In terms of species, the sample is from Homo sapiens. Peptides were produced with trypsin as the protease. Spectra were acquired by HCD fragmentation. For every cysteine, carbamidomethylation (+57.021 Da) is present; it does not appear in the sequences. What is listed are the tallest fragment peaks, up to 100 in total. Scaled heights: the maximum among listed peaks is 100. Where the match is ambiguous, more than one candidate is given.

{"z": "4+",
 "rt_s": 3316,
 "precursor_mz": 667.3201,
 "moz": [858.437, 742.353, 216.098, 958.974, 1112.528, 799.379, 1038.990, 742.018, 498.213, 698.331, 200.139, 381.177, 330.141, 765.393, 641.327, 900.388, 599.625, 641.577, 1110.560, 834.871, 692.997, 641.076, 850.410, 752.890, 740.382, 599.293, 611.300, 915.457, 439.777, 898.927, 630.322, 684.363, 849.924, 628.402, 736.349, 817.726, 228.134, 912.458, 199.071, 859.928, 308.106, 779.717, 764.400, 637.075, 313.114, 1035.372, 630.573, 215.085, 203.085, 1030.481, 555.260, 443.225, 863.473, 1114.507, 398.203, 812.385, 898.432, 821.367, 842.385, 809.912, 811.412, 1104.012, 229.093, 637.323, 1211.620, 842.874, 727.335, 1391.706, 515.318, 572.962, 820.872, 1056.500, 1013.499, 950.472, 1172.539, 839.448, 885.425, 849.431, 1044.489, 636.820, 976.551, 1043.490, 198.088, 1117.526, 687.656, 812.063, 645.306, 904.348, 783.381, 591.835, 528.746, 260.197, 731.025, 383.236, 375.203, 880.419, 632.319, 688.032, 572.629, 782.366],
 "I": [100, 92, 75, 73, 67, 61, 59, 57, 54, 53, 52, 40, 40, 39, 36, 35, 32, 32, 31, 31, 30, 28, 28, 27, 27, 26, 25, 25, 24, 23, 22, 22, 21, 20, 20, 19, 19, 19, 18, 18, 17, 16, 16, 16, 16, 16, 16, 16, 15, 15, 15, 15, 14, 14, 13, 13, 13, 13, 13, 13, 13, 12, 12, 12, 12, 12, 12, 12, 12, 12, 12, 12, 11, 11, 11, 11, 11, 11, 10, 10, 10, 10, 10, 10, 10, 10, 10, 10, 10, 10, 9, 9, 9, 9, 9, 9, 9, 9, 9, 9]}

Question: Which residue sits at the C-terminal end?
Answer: The residue is arginine (R).

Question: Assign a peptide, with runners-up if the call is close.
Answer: TNNIFCSNPNHRTPTLTSIYCR (high, 99%)

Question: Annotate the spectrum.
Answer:
- y3, 498.213
- y4, 611.300
- y5, 698.331
- y6, 799.379
- y7, 912.458
- y8, 1013.499
- y9, 1110.560
- y10, 1211.620
- y11++, 684.363
- y12++, 752.890
- y13++, 809.912
- y14++, 858.437
- y14+++, 572.629
- y15++, 915.457
- y16++, 958.974
- y17++, 1038.990
- y17+++, 692.997
- y18++, 1112.528
- y18+++, 742.018
- y19+++, 779.717
- y20+++, 817.726
- b2, 216.098
- b3, 330.141
- b4, 443.225
- y14-H2O++, 849.431
- y14-NH3++, 849.924
- y16-NH3++, 950.472
- y17-NH3++, 1030.481
- y18-NH3++, 1104.012
- b2-H2O, 198.088
- b2-NH3, 199.071
- b3-NH3, 313.114
- int NI-CO, 200.139
- int NI, 228.134
- int NN, 229.093
- int FC, 308.106
- int NIF, 375.203
- y14+++ isotope, 572.962
- y18+++ isotope, 742.353

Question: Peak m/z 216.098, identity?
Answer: mz=216.098; ion=b2; description=the first 2 residues (TN), charge 1+

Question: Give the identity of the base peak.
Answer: m/z 858.437 is identified as y14++, representing the last 14 residues (PNHRTPTLTSIYCR), charge 2+.